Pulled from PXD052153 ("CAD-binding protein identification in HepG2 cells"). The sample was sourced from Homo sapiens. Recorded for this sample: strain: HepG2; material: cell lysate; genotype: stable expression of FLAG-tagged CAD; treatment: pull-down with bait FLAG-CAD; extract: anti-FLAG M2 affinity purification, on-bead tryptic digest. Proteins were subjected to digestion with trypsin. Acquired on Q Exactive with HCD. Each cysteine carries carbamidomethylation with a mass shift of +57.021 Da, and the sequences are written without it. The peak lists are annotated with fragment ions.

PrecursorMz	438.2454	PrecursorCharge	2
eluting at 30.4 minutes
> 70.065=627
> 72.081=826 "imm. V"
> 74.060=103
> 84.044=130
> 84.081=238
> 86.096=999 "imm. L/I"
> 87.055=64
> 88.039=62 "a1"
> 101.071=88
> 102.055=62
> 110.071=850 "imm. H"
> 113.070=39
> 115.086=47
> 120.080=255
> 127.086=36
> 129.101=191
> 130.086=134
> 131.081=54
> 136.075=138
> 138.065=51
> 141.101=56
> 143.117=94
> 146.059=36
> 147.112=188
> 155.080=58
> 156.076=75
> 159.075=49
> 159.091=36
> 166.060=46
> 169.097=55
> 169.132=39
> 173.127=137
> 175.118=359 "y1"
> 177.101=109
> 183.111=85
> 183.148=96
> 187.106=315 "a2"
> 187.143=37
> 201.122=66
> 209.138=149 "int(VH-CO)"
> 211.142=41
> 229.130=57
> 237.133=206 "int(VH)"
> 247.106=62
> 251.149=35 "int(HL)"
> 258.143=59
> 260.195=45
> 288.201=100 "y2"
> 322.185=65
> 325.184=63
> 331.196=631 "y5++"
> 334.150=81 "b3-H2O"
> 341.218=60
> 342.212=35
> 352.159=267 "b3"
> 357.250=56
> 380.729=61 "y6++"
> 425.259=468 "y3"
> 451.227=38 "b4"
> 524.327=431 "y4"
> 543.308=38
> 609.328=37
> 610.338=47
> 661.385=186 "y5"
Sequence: DVHVHLR (high, 99%)
Modified residues: none
Theoretical neutral mass: 874.4773 Da
Error: -1.2 ppm
Intensity explained: 59%
Cleavages seen: 6 of 6
Protein's organism: Homo sapiens
Measured neutral mass: 874.476 Da
Termini: one end was not made by the enzyme
Stretches of unproven order: none